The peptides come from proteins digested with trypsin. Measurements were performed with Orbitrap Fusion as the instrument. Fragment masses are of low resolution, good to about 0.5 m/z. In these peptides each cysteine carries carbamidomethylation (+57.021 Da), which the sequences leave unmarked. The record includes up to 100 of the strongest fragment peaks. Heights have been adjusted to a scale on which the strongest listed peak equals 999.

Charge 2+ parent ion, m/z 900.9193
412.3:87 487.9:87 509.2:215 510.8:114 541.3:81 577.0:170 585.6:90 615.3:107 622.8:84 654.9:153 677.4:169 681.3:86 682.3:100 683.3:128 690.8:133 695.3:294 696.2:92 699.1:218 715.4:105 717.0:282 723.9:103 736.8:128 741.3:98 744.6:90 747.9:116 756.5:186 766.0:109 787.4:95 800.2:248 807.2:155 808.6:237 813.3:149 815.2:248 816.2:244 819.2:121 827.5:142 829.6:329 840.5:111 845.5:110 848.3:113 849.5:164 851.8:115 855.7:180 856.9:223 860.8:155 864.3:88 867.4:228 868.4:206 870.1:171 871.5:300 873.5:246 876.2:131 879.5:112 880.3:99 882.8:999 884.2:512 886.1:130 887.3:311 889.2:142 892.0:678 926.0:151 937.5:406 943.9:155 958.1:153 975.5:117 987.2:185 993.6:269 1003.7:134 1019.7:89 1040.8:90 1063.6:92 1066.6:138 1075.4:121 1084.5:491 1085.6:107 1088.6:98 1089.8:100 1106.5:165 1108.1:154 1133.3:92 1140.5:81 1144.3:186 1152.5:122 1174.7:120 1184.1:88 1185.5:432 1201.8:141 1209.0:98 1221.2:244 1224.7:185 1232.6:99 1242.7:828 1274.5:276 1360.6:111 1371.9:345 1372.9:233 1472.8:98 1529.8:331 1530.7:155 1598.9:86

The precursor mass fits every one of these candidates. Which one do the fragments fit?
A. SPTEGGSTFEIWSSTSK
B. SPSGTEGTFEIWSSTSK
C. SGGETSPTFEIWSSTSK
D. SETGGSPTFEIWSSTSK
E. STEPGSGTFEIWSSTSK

B, namely SPSGTEGTFEIWSSTSK.

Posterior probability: 0.99
What each peak is: 412.3 b5-H2O | 509.2 y5 | 541.3 b6-H2O | 677.4 y6-H2O or y12-H2O++ | 695.3 y6 | 696.2 y6 13C | 808.6 y7 | 864.3 b9 | 892.0 precursor-H2O++ | 937.5 y8 | 975.5 b10-H2O | 993.6 b10 | 1084.5 y9 | 1085.6 y9 13C | 1088.6 b11-H2O | 1106.5 b11 | 1185.5 y10 | 1242.7 y11 | 1274.5 b12-H2O | 1371.9 y12 | 1372.9 y12 13C | 1472.8 y13 | 1529.8 y14 | 1530.7 y14 13C